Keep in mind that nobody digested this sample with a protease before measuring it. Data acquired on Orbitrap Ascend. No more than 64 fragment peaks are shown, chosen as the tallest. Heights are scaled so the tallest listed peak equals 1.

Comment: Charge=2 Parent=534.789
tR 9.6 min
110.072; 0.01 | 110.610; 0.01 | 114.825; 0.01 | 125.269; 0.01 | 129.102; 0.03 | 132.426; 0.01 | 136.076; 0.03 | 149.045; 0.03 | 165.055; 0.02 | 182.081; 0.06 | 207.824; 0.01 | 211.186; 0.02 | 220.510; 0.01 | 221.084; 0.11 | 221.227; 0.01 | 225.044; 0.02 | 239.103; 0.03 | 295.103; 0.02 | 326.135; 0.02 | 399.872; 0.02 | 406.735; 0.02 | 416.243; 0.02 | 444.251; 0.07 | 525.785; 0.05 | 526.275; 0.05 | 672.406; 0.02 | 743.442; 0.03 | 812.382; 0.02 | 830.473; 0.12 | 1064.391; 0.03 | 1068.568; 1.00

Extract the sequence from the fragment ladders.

For precursor m/z 534.789 and charge 2+: neutral mass 1067.563 Da.

y series | from C-terminus | start H2O + H+ (19.018):
y1 182.081: +163.063 = Y
y2 239.103: +57.022 = G
y3 326.135: +87.032 = S
y ion 812.382: +486.247 = an unassigned stretch
Remaining mass between the last y ion and MH+: 256.19 = perhaps K + K

Series: b; read from: N-terminus; start: a proton (1.007):
b ion 672.406: +671.399 = an unassigned stretch
b ion 743.442: +71.036 = A
b ion 830.473: +87.031 = S
MH+ minus water minus the last b ion: 220.09 = maybe G + Y; order not shown

Across the two ladders, b 672.406 to the complement of y 812.382: 415.21 = an unassigned stretch

The steps fix [256.19 Da][415.21 Da]ASGY, where a mass stands for residues that they leave open.

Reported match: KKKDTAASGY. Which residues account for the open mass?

The gap of 256.19 is KK, calculated 256.190.
The gap of 415.21 is KDTA, calculated 415.207.
The peptide's calculated mass is 1067.561 Da.

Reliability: firm
Peak identities: 136.08 imm Y, 182.08 y1, 239.10 y2, 326.14 y3, 406.74 b8-H2O^2, 444.25 b9^2, 525.79 p-H2O^2, 526.28 p-NH3^2, 672.41 b6, 743.44 b7, 812.38 y8, 830.47 b8, 1068.57 p